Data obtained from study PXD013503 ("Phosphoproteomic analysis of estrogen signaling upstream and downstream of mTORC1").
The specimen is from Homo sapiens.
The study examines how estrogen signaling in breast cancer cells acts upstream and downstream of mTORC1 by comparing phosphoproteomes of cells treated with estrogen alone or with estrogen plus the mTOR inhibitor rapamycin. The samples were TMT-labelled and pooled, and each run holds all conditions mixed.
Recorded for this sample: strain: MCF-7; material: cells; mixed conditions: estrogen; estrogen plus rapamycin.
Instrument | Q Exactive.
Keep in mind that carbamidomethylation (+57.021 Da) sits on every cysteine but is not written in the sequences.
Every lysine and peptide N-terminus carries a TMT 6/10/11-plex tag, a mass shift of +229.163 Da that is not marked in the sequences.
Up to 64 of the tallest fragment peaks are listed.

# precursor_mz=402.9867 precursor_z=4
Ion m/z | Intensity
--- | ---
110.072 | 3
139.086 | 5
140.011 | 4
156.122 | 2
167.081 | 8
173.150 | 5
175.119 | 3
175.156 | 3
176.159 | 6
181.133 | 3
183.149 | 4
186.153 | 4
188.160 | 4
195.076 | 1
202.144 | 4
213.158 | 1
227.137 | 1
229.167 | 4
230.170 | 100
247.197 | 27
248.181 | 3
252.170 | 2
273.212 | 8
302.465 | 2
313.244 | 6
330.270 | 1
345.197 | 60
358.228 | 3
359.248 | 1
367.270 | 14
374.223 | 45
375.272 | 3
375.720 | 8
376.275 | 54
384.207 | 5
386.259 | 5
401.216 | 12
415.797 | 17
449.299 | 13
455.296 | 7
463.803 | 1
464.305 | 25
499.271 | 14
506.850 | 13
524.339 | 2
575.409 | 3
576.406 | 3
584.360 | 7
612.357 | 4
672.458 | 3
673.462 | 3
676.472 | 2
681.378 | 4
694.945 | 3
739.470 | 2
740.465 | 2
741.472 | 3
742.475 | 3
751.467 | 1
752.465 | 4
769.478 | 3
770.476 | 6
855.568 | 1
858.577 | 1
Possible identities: {"DGPIS[+79.9663]PKK": "99%"}
Elemental formula: C61[13C]12H125N13[15N]3O21P | Calculated monoisotopic mass: 1607.9256 Da | Precursor mass error: -4.9 ppm | Bonds covered: 6 of 7 | Protein's organism: Homo sapiens | Neutral mass: 1607.918 Da
Fragment annotation:
230.170: tag ion
345.197: b1
359.248: y1-NH3
367.270: y2²⁺
374.223: a2
376.275: y1
384.207: b2-H2O
415.797: y3²⁺
499.271: b3
506.850: y5-H3PO4²⁺
584.360: a4
612.357: b4
681.378: b5-H3PO4